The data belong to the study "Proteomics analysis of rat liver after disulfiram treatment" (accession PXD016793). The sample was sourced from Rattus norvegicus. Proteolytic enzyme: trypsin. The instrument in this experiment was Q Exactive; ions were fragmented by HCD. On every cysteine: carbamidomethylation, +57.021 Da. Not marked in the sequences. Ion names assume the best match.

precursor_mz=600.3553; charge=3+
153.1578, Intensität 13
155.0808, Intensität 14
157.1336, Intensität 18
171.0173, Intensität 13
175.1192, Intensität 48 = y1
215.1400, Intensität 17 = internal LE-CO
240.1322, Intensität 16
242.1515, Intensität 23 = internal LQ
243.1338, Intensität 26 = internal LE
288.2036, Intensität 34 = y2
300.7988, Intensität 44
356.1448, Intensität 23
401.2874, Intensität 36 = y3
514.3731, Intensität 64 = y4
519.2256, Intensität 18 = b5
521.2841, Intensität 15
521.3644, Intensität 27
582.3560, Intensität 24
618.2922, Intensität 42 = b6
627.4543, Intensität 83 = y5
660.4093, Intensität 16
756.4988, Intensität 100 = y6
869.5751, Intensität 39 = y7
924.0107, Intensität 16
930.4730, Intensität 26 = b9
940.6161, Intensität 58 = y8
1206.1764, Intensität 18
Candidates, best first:
  NSVM(+15.99)AVLQALELLLIR (high, 99%)
Elemental formula: C80H143N21O23S; Precursor mass error: +3.0 ppm; Bond coverage: 10 of 15; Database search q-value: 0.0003; Neutral mass: 1798.044 Da; Order not fixed by the main ion series: N1-A5, L7-Q8